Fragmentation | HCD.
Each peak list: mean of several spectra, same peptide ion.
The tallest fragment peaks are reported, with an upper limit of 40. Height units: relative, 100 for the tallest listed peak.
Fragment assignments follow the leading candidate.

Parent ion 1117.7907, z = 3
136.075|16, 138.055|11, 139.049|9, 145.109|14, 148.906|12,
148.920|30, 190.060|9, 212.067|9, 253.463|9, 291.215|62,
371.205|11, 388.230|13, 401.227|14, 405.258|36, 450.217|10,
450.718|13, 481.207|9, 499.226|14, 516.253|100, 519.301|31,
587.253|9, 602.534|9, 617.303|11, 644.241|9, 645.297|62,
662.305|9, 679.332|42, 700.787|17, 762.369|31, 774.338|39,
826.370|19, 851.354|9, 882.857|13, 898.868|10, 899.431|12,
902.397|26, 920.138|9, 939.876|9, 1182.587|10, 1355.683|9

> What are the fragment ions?
291.215 y1 +K[iTRAQ4plex]
405.258 y2 +N
519.301 y3 +N
679.332 y4 +C[Carbamidomethyl]
826.370 y5 +M[Oxidation]
700.787 y9++
882.857 y12++ +SYN
939.876 y13++ +N
401.227 b2 +[iTRAQ4plex]-QQ
516.253 b3 +D
645.297 b4 +E
774.338 b5 +E
902.397 b6 +Q
388.230 y2-NH3
662.305 y4-NH3
762.369 y5-CH4SO
899.431 y6-CH4SO
499.226 b3-NH3
617.303 a4
136.075 imm Y
145.109 whole tag

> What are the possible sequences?
#1 [iTRAQ4plex]-QQDEEQNNDDINSYNYC[Carbamidomethyl]NHM[Oxidation]C[Carbamidomethyl]NNK[iTRAQ4plex] | 99%

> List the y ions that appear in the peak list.
y1, y2, y3, y4, y5, y9, y12 and y13.

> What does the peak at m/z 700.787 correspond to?
That peak, m/z 700.787, is y9++: the last 9 residues (YCNHMCNNK), charge 2+.